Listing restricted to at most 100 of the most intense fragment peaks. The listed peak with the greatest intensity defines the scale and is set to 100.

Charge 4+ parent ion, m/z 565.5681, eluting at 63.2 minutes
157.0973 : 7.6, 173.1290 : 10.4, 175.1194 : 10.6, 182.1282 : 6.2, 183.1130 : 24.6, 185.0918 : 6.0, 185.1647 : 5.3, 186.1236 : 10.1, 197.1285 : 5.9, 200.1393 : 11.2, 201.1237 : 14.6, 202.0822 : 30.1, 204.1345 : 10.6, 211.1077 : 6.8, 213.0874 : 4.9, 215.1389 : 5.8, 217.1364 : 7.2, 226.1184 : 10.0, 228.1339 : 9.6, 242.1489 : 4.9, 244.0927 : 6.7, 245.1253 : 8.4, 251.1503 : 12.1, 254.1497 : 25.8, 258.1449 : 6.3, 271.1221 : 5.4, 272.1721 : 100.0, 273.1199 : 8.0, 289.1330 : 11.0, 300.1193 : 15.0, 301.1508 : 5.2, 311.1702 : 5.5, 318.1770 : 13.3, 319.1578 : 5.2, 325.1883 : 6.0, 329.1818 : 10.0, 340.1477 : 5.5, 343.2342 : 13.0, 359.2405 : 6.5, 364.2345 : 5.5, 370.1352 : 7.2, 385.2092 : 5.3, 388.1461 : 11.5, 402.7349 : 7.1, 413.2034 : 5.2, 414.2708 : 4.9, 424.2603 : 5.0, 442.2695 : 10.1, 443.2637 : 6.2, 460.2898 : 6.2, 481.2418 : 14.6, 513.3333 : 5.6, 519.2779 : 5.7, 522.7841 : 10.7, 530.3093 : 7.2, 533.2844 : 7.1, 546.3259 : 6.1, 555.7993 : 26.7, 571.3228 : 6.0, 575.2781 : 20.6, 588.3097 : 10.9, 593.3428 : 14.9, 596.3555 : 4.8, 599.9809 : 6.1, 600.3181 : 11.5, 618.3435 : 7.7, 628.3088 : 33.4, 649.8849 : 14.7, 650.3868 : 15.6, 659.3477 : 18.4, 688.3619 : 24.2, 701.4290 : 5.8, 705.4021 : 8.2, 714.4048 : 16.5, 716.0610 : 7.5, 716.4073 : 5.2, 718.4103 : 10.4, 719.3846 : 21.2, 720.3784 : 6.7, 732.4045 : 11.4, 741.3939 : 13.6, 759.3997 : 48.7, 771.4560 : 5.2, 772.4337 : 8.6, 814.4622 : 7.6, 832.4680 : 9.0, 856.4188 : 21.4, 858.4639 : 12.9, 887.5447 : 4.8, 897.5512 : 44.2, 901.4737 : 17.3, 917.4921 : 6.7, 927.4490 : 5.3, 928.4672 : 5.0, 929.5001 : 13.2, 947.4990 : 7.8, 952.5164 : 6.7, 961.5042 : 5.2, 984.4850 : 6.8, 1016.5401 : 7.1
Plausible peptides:
#1 LNKFESLELC[+57.0215]KPVLQQGKK - 0.99
PTMs: carbamidomethylation on C10
Elemental formula: C101H171N27O29S
Intensity explained: 18%
Bond coverage: 11 of 18
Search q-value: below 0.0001
From protein: Clathrin heavy chain (NEMVEDRAFT_v1g163153, A7RVC0)
Position in protein: 427-445
Protein's organism: Nematostella vectensis
Neutral mass: 2258.243 Da
Order not fixed by the main ion series: F4-E5, S6-L7, P12-V13, L14-Q15, Q16-K19
Fragment ions:
- a2, 200.14
- b2-NH3, 211.11
- b2, 228.13
- y4-NH3, 443.26
- y4, 460.29
- y9^2, 513.33
- y5-NH3, 571.32
- y10^2, 593.34
- y11^2, 649.88
- y11^2 M+1, 650.39
- y6, 701.43
- y12-H2O^2, 705.40
- y12^2, 714.40
- y18^3, 716.06
- y14^2, 814.46
- b7, 832.47
- y8, 897.55
- y16^2, 952.52
- b8, 961.50
Looks chimeric with: SGGADIFYNGK [z=2] - b3 202.08, y2 204.13, b4 273.12, y3 318.18, b5 388.15, y4 481.24, y5 628.31, y6 741.39, y7 856.42, y9 984.49

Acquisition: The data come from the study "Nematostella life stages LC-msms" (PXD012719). The sample material stems from Nematostella vectensis. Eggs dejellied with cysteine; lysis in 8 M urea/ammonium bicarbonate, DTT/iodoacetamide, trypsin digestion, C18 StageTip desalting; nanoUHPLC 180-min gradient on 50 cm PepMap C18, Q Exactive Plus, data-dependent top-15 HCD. Peptides were produced with trypsin as the protease. Fragmentation was done with HCD.